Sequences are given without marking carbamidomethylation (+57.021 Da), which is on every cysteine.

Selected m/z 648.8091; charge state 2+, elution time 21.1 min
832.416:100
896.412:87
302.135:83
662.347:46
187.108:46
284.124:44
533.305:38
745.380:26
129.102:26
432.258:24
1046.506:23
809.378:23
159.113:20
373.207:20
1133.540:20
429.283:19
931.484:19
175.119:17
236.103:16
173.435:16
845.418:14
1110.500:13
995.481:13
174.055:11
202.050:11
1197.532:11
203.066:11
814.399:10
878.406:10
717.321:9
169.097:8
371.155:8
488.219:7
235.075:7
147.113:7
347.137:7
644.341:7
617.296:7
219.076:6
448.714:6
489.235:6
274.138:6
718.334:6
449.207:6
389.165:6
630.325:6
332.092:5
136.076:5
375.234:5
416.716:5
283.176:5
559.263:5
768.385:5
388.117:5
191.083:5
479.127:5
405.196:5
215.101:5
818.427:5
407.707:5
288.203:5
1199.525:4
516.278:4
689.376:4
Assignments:
159.113,a2+
169.097,b2-H2O+
175.119,y1+
187.108,b2+
203.066,SD internal
215.101,DV internal
235.075,SM(ox) internal
274.138,a3+
284.124,b3-H2O+
288.203,y2+
302.135,b3+
375.234,y3+
389.165,SDVS internal
405.196,y7++
432.258,y4+
448.714,y8++
489.235,y9-H2O++
516.278,y5-NH3+
533.305,y5+
644.341,y6-H2O+
662.347,y6+
745.380,y7-CH4SO+
809.378,y7+
832.416,y8-CH4SO+
878.406,y8-H2O+
896.412,y8+
931.484,y9-CH4SO+
995.481,y9+
1046.506,y10-CH4SO+
1110.500,y10+
1133.540,y11-CH4SO+
1197.532,y11+
Candidate: VSDVSM(ox)ETGSLR
Confidence: near certain, 99%
PTMs: oxidation on M6
Mass error: +0.7 ppm
Explained intensity: 73%
Bond coverage: 11 of 11
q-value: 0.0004
Taxon: Fusobacterium nucleatum
Neutral mass: 1295.604 Da

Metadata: Sample species: Fusobacterium nucleatum subsp. nucleatum ATCC 23726. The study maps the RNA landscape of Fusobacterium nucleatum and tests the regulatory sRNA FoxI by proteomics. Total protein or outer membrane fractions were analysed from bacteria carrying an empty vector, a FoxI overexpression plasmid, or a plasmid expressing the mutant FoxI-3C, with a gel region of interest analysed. Sample details: strain: ATCC 23726. Protein digestion was performed with trypsin. Setup: Orbitrap Fusion, HCD.